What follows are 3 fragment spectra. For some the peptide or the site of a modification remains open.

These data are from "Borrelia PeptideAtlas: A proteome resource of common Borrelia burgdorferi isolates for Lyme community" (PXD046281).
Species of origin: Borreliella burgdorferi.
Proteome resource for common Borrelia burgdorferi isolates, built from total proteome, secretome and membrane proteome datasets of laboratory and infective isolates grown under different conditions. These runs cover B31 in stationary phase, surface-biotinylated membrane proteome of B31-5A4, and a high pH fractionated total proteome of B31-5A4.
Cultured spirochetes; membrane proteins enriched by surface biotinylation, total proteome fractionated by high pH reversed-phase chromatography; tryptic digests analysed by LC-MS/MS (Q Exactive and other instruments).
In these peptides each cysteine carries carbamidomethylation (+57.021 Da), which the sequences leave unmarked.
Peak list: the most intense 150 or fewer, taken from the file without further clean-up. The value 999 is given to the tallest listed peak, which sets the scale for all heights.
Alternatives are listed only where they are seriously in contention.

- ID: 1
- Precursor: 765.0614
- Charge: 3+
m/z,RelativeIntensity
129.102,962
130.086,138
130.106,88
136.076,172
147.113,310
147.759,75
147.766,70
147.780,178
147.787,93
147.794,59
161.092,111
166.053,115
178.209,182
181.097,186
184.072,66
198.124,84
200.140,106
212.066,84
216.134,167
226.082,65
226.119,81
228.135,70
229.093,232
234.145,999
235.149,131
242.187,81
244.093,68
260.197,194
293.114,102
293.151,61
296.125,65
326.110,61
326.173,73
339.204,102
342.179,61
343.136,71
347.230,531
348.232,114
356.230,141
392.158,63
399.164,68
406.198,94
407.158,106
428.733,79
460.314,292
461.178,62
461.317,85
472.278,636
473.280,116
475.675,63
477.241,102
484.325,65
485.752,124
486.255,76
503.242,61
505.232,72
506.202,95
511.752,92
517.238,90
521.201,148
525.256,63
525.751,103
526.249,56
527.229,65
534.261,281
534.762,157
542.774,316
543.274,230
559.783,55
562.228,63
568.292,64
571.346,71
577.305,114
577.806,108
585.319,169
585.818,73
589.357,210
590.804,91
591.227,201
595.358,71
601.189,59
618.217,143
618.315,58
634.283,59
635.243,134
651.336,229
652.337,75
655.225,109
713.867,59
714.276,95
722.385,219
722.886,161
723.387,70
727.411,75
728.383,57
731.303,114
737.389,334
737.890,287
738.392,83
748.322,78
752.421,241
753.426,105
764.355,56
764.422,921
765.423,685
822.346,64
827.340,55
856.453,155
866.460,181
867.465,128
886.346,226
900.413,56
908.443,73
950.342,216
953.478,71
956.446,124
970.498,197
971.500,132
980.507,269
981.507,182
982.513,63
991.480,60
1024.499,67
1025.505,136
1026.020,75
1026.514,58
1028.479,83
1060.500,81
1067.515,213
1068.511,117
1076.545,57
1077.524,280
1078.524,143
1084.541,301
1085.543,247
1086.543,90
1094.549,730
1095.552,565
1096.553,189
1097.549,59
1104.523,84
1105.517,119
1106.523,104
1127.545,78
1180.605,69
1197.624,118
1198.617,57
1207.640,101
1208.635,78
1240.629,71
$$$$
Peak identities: no ion series assigned
Peptide: no confident match
Observed mass: 2292.162 Da

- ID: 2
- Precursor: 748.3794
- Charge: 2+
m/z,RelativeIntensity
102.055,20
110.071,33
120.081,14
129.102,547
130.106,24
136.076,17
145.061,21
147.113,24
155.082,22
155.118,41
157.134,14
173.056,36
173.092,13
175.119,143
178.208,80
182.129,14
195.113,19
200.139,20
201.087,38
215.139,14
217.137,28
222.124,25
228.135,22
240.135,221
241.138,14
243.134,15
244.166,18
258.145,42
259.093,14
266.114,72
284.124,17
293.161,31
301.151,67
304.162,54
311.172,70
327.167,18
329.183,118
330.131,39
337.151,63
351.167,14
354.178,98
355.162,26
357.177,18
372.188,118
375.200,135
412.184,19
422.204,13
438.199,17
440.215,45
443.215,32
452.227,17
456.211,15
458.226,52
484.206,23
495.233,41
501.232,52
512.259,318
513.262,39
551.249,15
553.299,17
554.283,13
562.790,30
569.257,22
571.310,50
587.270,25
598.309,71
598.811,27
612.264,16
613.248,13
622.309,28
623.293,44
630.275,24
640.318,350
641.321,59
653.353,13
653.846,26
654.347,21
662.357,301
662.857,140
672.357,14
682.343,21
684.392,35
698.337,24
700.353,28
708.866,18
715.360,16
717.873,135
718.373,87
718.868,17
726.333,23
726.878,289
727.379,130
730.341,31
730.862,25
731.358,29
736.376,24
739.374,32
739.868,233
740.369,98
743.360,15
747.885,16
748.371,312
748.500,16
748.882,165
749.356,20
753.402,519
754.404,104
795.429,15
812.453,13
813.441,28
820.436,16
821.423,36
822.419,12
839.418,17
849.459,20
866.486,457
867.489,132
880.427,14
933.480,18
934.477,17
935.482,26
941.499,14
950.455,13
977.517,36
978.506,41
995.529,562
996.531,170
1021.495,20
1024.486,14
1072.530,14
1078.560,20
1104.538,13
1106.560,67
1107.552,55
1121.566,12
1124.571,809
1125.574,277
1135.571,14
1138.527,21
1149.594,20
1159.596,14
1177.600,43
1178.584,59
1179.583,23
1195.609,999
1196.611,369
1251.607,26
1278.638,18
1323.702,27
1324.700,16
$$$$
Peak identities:
y1 +R	175.119
y2 +E	304.162
y3 +A	375.200
y4 +H	512.259
y5 +Q	640.318
y6 +L	753.402
y7 +L	866.486
y8 +E	995.529
y9 +E	1124.571
y9 2+	562.790
y10 +A	1195.609
y10 2+	598.309
y11 +K	1323.702
y11 2+	662.357
y4-NH3	495.233
y5-H2O	622.309
y5-NH3	623.293
y6-NH3	736.376
y7-NH3	849.459
y8-H2O	977.517
y8-NH3	978.506
y9-H2O	1106.560
y10-H2O	1177.600
y10-NH3	1178.584
y11-H2O 2+	653.353
y11-NH3 2+	653.846
p-NH3 2+	739.374
p 2+	747.885
int(AE-CO)	173.092
int(KA)	200.139
int(AE)	201.087
int(EL-CO)	215.139
int(EL)	243.134
int(EE)	259.093
int(KAE-H2O)	311.172
int(KAE)	329.183
int(AEE)	330.131
int(AEEL)	443.215
int(KAEE)	458.226
immonium E	102.055
immonium H	110.071
y4 isotope	513.262
y10 2+ isotope	598.811
y5 isotope	641.321
y11-NH3 2+ isotope	654.347
y11 2+ isotope	662.857
p-NH3 2+ isotope	739.868
p-NH3 2+ 2nd isotope	740.369
y6 isotope	754.404
y7 isotope	867.489
y8 isotope	996.531
y9-H2O isotope	1107.552
y9 isotope	1125.574
y10-NH3 isotope	1179.583
y10 isotope	1196.611
y11 isotope	1324.700
Peptide: (ac)-EKAEELLQHAER as its M+1 isotope [near certain, 99%]
Observed mass: 1494.744 Da (M+1 peak)

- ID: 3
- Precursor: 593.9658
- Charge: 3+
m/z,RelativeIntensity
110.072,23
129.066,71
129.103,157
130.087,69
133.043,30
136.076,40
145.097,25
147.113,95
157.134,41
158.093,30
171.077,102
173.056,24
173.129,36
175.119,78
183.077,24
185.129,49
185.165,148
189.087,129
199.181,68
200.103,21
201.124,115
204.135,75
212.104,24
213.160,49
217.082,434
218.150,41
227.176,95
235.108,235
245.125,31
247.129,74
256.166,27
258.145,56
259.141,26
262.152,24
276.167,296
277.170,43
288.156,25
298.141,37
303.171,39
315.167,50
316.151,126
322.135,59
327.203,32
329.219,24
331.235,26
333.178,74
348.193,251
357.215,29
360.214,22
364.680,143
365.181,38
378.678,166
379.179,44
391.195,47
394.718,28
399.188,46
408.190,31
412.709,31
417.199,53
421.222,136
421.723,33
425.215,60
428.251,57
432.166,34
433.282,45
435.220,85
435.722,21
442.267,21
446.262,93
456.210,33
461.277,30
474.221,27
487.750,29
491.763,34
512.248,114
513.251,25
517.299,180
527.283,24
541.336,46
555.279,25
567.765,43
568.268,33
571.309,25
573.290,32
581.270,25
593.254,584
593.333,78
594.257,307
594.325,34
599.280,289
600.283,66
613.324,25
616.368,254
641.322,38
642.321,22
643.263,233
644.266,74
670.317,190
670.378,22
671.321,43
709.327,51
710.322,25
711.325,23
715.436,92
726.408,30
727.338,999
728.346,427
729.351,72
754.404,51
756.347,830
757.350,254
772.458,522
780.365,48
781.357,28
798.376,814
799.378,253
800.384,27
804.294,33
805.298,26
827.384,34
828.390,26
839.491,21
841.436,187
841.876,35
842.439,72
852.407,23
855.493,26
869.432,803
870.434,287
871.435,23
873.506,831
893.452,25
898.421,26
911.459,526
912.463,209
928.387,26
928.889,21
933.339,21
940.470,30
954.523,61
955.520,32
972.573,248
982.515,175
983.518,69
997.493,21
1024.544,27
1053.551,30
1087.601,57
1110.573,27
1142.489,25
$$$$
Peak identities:
y1 +R	175.119
y2 +S	262.152
y3 +Y	425.215
y4 +S	512.248
y5 +S	599.280
y6 +A	670.317
y7 +G	727.338
y8 +A	798.376
y9 +I	911.459
y10 +I	1024.544
b3 +DCR	432.166
b5 +PN	643.263
b5 2+	322.135
b6 +L	756.347
b6 2+	378.678
b7 +I	869.432
b7 2+	435.220
b8 +I	982.515
b8 2+	491.763
b9 +A	1053.551
b9 2+	527.283
b10 +G	1110.573
y1-NH3	158.093
y2-NH3	245.125
y3-NH3	408.190
y5-H2O	581.270
y7-H2O	709.327
y8-H2O	780.365
y9-H2O	893.452
b7-NH3	852.407
a6	728.346
a7	841.436
a8	954.523
int(AG)	129.066
int(IA-CO)	157.134
int(IA)	185.129
int(LI-CO)	199.181
int(AGA)	200.103
int(PN)	212.104
int(LI)	227.176
immonium C(cam)	133.043
immonium Y	136.076
b6 2+ isotope	379.179
b7 2+ isotope	435.722
y4 isotope	513.251
y5 isotope	600.283
b5 isotope	644.266
y6 isotope	671.321
y7-H2O isotope	710.322
y7-H2O 2nd isotope	711.325
a6 isotope	729.351
b6 isotope	757.350
y8-H2O isotope	781.357
y8 isotope	799.378
y8 2nd isotope	800.384
a7 isotope	842.439
b7 isotope	870.434
b7 2nd isotope	871.435
y9 isotope	912.463
a8 isotope	955.520
b8 isotope	983.518
Peptide: DCRPNLIIAGASSYSR [near certain, 99%]
Mass error: +1.2 ppm; Observed mass: 1778.876 Da